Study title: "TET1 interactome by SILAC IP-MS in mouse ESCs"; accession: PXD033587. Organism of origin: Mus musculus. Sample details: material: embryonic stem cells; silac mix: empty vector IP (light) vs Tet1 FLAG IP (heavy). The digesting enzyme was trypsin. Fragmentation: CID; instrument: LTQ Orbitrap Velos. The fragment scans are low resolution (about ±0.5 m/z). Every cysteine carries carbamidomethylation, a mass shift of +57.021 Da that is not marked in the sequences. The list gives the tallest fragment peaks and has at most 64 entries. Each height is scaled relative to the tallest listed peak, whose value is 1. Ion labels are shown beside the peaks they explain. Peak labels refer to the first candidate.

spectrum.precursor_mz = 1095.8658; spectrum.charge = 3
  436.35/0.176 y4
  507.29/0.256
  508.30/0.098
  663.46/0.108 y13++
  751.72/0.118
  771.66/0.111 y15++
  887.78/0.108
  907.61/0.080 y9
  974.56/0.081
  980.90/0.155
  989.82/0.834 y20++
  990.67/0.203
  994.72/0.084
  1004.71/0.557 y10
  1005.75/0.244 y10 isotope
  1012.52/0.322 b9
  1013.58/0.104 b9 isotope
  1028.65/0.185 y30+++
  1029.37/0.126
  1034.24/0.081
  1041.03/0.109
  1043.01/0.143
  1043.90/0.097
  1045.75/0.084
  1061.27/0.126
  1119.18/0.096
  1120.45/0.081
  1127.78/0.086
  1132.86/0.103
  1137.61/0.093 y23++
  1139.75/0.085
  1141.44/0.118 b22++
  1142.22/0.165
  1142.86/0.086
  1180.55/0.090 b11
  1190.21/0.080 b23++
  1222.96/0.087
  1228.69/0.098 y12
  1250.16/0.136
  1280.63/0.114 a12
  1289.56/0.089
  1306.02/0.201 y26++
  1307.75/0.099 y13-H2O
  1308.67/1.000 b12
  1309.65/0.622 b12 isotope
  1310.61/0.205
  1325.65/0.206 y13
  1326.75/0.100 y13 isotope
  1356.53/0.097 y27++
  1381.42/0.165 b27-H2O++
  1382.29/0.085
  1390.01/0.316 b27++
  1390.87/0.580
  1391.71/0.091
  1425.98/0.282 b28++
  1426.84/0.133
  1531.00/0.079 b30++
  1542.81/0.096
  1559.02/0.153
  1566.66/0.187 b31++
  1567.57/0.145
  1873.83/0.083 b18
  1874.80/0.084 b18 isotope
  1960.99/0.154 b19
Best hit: SDNEETLGR(+10)PAQPPNAGESPHSPGVEDAPIAK(+8) - 99%
Mods: a heavy SILAC label on R9 and a heavy SILAC label on K32
Elemental formula: C125[13C]12H215N35[15N]6O52
Precursor error: +2.8 ppm
Share of listed intensity explained: 62%
Cleavages seen: 16 of 31
Organism: Mus musculus
Precursor neutral mass: 3284.576 Da